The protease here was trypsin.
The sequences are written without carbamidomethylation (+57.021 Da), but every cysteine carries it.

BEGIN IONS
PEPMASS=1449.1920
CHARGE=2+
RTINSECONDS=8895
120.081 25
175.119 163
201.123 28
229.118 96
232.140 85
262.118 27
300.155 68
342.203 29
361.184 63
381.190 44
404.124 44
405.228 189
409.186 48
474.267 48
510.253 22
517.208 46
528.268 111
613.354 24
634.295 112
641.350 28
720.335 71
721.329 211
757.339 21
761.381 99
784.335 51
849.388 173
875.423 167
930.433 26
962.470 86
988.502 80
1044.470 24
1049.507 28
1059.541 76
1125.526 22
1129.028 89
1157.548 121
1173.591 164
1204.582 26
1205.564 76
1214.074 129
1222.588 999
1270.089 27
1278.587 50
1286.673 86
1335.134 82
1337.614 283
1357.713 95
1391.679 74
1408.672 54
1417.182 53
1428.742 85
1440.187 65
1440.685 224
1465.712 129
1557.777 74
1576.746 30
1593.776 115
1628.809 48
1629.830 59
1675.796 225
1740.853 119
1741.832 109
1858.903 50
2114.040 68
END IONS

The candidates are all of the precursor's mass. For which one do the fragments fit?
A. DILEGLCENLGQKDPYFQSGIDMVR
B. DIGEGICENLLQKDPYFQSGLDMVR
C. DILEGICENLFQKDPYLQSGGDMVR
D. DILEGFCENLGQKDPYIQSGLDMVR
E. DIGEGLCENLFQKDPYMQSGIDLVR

The peptide is DILEGICENLFQKDPYLQSGGDMVR (C). Counting the matched b and y ions gives 15 for A, 5 for B, 25 for C, 10 for D and 5 for E.

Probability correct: 99%
Fragment assignments:
mz,ion
1222.588,y11
1337.614,y12
1675.796,b14
1440.685,parent-NH3++
721.329,y7
405.228,y3
849.388,y8
175.119,y1
1214.074,y21++
1465.712,y13
1157.548,b10
1740.853,y15
1593.776,y14
634.295,y6
528.268,b5
229.118,b2
1129.028,y19++
962.470,y9
1335.134,y23++
1205.564,y11-NH3
1391.679,y24++
300.155,int. LEG
1440.187,parent-H2O++
1278.587,y22++
517.208,int. ICEN
404.124,int. CEN
1576.746,y14-NH3
342.203,b3
201.123,a2
641.350,b6
1270.089,y22-NH3++
930.433,b8
1204.582,y11-H2O
120.081,F immonium
613.354,a6
1044.470,b9
510.253,b5-H2O
1125.526,y10